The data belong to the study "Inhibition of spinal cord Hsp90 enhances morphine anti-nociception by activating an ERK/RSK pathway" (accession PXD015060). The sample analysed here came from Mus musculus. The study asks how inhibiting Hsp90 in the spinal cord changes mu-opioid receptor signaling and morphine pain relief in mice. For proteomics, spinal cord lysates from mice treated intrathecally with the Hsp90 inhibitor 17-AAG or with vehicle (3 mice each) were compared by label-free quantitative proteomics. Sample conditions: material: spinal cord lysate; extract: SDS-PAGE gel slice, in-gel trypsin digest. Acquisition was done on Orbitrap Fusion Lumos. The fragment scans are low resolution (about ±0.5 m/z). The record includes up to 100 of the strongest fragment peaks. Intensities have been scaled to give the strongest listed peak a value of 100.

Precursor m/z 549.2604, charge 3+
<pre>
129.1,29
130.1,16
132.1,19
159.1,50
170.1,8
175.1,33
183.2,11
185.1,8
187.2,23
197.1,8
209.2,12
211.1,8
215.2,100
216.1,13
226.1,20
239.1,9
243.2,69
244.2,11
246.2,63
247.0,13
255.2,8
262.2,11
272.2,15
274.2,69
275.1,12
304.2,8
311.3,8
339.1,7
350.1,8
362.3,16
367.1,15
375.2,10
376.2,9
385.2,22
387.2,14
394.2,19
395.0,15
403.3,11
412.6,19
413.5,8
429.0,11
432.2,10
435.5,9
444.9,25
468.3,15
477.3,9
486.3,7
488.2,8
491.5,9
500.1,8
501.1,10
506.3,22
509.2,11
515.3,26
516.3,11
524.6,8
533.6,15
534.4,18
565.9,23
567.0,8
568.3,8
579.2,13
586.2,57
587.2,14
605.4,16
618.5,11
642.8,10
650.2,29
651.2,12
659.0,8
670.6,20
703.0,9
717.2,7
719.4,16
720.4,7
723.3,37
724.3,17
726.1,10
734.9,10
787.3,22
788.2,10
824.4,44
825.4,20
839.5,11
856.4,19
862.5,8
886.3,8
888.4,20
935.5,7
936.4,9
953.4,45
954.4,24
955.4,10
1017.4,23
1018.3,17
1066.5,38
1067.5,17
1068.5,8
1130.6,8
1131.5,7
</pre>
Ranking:
1. IESWLETHAM(+15.99)QER 99%
Mods: oxidation on M10 | Molecular formula: C70H108N20O24S | Monoisotopic mass: 1644.7566 Da | Mass error: +1.7 ppm | Bond coverage: 11 of 12 | From protein: (E3-independent) E2 ubiquitin-conjugating enzyme UBE2O (Ube2o, Q6ZPJ3) | Position in protein: 1139-1151 | Species: Mus musculus
Annotation: 159.1 = W immonium; 175.1 = y_1; 215.2 = a_2; 243.2 = b_2; 304.2 = y_2; 394.2 = y_6++; 432.2 = y_3; 444.9 = y_7++; 488.2 = a_4; 500.1 = y_8-H2O++; 509.2 = y_8++; 534.4 = b_9++; 565.9 = y_9++; 579.2 = y_4; 650.2 = y_5; 651.2 = y_5 iso1; 659.0 = y_10++; 787.3 = y_6; 788.2 = y_6 iso1; 888.4 = y_7; 1017.4 = y_8; 1018.3 = y_8 iso1; 1130.6 = y_9; 1131.5 = y_9 iso1